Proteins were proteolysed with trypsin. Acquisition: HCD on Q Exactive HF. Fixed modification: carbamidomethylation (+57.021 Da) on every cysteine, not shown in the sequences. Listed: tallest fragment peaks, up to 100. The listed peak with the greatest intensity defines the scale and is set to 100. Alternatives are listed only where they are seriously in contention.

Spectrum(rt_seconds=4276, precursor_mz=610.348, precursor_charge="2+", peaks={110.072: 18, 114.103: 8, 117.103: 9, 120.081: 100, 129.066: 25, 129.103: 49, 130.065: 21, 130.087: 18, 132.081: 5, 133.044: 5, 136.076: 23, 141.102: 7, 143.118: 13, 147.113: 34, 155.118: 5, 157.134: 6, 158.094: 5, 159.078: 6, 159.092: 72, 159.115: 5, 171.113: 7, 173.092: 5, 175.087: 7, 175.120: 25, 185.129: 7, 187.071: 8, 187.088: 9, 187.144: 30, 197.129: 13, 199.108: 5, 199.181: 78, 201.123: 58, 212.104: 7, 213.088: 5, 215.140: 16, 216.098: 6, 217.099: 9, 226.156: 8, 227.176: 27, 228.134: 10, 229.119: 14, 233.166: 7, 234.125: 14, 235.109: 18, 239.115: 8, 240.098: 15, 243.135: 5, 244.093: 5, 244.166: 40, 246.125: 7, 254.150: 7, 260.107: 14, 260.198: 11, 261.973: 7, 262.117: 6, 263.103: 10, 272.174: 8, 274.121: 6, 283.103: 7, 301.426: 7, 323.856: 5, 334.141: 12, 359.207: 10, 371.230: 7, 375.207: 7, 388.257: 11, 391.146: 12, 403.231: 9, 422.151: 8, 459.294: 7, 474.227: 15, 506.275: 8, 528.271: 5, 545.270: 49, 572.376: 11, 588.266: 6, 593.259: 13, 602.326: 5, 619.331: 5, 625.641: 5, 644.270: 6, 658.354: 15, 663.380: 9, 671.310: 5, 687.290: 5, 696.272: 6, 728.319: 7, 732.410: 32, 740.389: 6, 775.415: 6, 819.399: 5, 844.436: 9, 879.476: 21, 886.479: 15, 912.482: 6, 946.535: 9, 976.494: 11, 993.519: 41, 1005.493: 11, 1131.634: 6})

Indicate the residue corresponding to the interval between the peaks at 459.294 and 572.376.
Here the gap is 113.082, a match for leucine or isoleucine (L/I) with its residue mass of 113.084.

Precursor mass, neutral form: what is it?
Computed: 1218.681 Da. Method: (m/z − 1.00728) × 2.

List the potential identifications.
LLNFCLAQLK
Reliability: 99%
Next best: -

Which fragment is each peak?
{"F immonium": 120.081, "y1-H2O+": 129.103, "y1-NH3+": 130.087, "C(cam) immonium": 133.044, "y1+": 147.113, "a2+": 199.181, "b2+": 227.176, "y2+": 260.198, "y3-NH3+": 371.230, "LNF internal": 375.207, "y3+": 388.257, "NFC internal": 422.151, "y4+": 459.294, "y5+": 572.376, "y6+": 732.410, "y7+": 879.476, "y8-NH3+": 976.494, "y8+": 993.519}

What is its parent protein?
Neurobeachin-like protein 2 (nbeal2, E7FAW3), residues 121 to 130.